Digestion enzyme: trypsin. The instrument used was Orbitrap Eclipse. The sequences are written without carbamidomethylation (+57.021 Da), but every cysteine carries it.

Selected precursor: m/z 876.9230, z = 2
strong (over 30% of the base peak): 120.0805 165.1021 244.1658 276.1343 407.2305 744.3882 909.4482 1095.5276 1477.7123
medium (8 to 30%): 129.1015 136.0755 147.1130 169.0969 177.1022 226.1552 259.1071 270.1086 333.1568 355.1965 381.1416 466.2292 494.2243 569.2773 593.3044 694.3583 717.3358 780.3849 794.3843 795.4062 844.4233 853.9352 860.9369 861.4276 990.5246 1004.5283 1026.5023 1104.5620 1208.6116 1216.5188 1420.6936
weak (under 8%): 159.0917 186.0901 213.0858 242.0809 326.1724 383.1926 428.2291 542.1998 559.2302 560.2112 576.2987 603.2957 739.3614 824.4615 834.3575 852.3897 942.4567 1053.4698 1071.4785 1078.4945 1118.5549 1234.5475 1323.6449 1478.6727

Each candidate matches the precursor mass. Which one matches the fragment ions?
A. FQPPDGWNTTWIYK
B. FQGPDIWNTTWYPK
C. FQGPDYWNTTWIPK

(B)
Looking at matched b and y ions, we get 4 for A, 15 for B and 9 for C.

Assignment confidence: confident
Peak annotations: {"120.08": "imm. F", "129.10": "y1-H2O", "136.08": "imm. Y", "147.11": "y1", "159.09": "imm. W", "213.09": "internal-PD", "226.16": "y2-H2O", "244.17": "y2", "259.11": "b2-NH3", "270.11": "internal-GPD", "276.13": "b2", "326.17": "internal-PDI", "333.16": "b3", "383.19": "internal-GPDI", "407.23": "y3", "593.30": "y4", "694.36": "y5", "739.36": "y12 2+", "794.38": "y13-H2O 2+", "795.41": "y6", "909.45": "y7", "1078.49": "y8-NH3", "1095.53": "y8", "1208.61": "y9", "1323.64": "y10", "1420.69": "y11", "1477.71": "y12"}